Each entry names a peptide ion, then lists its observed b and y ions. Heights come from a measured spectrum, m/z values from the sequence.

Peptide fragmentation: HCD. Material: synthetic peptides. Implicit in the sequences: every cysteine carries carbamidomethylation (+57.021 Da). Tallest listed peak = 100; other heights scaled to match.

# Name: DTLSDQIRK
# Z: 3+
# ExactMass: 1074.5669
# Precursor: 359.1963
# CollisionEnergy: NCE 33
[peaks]
• peak 147.113 55 <y1+>
• peak 217.082 17 <b2+>
• peak 272.682 10 <y4++>
• peak 303.214 23 <y2+>
• peak 330.195 23 <y5++>
• peak 373.711 60 <y6++>
• peak 416.298 24 <y3+>
• peak 430.253 7 <y7++>
• peak 544.357 72 <y4+>
• peak 659.383 56 <y5+>
• peak 746.416 100 <y6+>
$$$$

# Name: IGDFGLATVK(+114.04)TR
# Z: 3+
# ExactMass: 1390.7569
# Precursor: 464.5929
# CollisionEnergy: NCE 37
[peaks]
• peak 171.113 17 <b2+>
• peak 175.119 21 <y1+>
• peak 259.656 1 <y3++>
• peak 276.167 30 <y2+>
• peak 286.140 14 <b3+>
• peak 309.190 4 <y4++>
• peak 359.714 2 <y5++>
• peak 433.208 3 <b4+>
• peak 490.230 22 <b5+>
• peak 518.305 100 <y3+>
• peak 603.314 5 <b6+>
• peak 617.373 76 <y4+>
• peak 718.421 99 <y5+>
• peak 789.458 91 <y6+>
• peak 902.542 13 <y7+>
• peak 959.563 23 <y8+>
• peak 1106.632 1 <y9+>
$$$$

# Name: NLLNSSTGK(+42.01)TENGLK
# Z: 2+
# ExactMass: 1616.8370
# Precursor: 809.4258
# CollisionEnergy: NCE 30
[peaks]
• peak 147.113 14 <y1+>
• peak 228.134 100 <b2+>
• peak 317.218 8 <y3+>
• peak 341.218 66 <b3+>
• peak 431.261 18 <y4+>
• peak 560.304 5 <y5+>
• peak 661.352 22 <y6+>
• peak 831.457 5 <y7+>
• peak 888.479 31 <y8+>
• peak 989.526 26 <y9+>
• peak 1076.558 31 <y10+>
• peak 1163.590 49 <y11+>
• peak 1277.633 54 <y12+>
• peak 1390.717 19 <y13+>
$$$$

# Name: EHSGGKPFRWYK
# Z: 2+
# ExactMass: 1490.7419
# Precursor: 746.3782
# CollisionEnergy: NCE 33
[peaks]
• peak 267.109 100 <b2+>
• peak 354.141 21 <b3+>
• peak 596.279 13 <b6+>
• peak 613.327 14 <y10++>
• peak 673.325 25 <b11++>
• peak 681.857 23 <y11++>
• peak 693.331 9 <b7+>
• peak 896.478 91 <y6+>
• peak 1081.594 13 <y8+>
• peak 1138.616 44 <y9+>
• peak 1225.648 77 <y10+>
$$$$

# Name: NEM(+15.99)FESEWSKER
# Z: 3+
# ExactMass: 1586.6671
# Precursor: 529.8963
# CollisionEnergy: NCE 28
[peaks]
• peak 175.119 8 <y1+>
• peak 244.093 24 <b2+>
• peak 260.148 4 <y4++>
• peak 304.162 6 <y2+>
• peak 353.188 13 <y5++>
• peak 391.128 12 <b3+>
• peak 417.709 4 <y6++>
• peak 432.257 6 <y3+>
• peak 461.225 36 <y7++>
• peak 519.289 21 <y4+>
• peak 525.746 38 <y8++>
• peak 538.197 2 <b4+>
• peak 599.280 100 <y9++>
• peak 642.764 2 <b10++>
• peak 667.239 2 <b5+>
• peak 672.798 99 <y10++>
• peak 705.368 14 <y5+>
• peak 737.319 15 <y11++>
• peak 834.410 4 <y6+>
• peak 921.442 12 <y7+>
• peak 1050.485 5 <y8+>
• peak 1197.553 2 <y9+>
$$$$